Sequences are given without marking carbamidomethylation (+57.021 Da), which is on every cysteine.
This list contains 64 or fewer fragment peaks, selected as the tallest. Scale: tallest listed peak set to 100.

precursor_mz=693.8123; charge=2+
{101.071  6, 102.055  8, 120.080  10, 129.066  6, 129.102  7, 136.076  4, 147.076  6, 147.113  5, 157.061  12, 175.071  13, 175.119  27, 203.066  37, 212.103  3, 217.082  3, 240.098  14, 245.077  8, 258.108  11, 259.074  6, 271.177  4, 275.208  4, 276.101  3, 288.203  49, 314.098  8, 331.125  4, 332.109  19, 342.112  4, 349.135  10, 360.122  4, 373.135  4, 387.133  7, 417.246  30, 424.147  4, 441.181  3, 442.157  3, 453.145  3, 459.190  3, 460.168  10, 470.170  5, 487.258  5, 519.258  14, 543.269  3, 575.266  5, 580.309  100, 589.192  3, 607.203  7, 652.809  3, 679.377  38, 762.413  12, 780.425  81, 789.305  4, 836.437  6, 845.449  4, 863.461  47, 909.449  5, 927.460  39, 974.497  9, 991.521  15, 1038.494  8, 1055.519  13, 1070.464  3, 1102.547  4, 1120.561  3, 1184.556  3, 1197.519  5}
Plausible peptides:
#1 SDEQM[+15.9949]TVYEIR - near certain, 99%
Backbone bonds with an ion: 9 of 10 | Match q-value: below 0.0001 | Precursor neutral mass: 1385.610 Da
Peak identities:
580.309 y4
780.425 y6
288.203 y2
863.461 y7-CH4SO
927.460 y7
679.377 y5
203.066 b2
417.246 y3
175.119 y1
332.109 b3
991.521 y8-CH4SO
519.258 y8-H2O++
240.098 internal EQ-H2O
175.071 a2
1055.519 y8
762.413 y6-H2O
258.108 internal EQ
460.168 b4
1038.494 y8-NH3
245.077 internal DE
102.055 immonium E
314.098 b3-H2O
607.203 b5
101.071 immonium Q
909.449 y7-H2O
373.135 internal DEQ
136.076 immonium Y
271.177 y2-NH3
789.305 b7-H2O
1184.556 y9
276.101 internal QM[+15.9949]
1120.561 y9-CH4SO
589.192 b5-H2O
442.157 b4-H2O
217.082 internal DE-CO

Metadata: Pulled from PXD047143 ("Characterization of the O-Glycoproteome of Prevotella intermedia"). Species of origin: Prevotella intermedia ATCC 25611 = DSM 20706. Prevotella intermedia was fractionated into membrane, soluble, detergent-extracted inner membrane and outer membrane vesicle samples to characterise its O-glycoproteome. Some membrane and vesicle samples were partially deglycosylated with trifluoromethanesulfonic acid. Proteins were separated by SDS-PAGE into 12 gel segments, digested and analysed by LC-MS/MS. Conditions of this sample: strain: ATCC 25611. The enzyme used for digestion was trypsin. What were the spectra measured on? Orbitrap Fusion Lumos.